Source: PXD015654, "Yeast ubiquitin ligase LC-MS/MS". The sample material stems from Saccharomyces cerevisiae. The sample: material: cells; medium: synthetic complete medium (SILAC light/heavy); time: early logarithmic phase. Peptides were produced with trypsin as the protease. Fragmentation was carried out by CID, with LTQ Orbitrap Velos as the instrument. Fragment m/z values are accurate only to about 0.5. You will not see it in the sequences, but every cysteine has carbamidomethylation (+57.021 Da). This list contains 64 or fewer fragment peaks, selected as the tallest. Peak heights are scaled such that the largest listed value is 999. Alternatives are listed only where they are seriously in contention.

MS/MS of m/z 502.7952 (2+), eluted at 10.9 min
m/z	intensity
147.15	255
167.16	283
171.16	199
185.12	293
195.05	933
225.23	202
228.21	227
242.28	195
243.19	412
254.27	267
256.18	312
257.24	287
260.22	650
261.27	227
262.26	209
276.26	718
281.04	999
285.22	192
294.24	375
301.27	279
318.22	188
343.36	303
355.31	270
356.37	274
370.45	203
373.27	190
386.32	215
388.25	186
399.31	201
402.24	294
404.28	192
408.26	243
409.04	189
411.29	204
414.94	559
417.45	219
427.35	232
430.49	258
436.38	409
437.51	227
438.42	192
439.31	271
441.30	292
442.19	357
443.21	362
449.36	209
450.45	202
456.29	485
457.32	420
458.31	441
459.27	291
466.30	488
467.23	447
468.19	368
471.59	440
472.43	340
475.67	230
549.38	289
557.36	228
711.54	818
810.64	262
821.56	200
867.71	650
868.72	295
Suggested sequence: HGVAAITTTK(+6)
Confidence: very high
Modified residues: a heavy SILAC label on K10; Theoretical neutral mass: 1003.5758 Da; Mass error: +0.1 ppm; Matched intensity: 32%; Backbone bonds with an ion: 7 of 9; From protein: Phospho-2-dehydro-3-deoxyheptonate aldolase, tyrosine-inhibited (ARO4, P32449); Measured neutral mass: 1003.576 Da
Peak labels:
147.15	255	none
167.16	283	a2
171.16	199	none
185.12	293	none
195.05	933	b2
225.23	202	none
228.21	227	none
242.28	195	none
243.19	412	none
254.27	267	y2
256.18	312	none
257.24	287	none
260.22	650	none
261.27	227	none
262.26	209	none
276.26	718	b3-H2O
281.04	999	none
285.22	192	y5^2
294.24	375	b3
301.27	279	none
318.22	188	none
343.36	303	none
355.31	270	y3
356.37	274	y7^2
370.45	203	none
373.27	190	none
386.32	215	none
388.25	186	none
399.31	201	none
402.24	294	none
404.28	192	none
408.26	243	none
409.04	189	none
411.29	204	none
414.94	559	none
417.45	219	none
427.35	232	none
430.49	258	none
436.38	409	b5
437.51	227	none
438.42	192	none
439.31	271	y4-NH3
441.30	292	none
442.19	357	none
443.21	362	none
449.36	209	none
450.45	202	none
456.29	485	y4
457.32	420	none
458.31	441	none
459.27	291	none
466.30	488	none
467.23	447	none
468.19	368	none
471.59	440	none
472.43	340	none
475.67	230	none
549.38	289	b6
557.36	228	none
711.54	818	y7
810.64	262	y8
821.56	200	none
867.71	650	y9
868.72	295	y9 M+1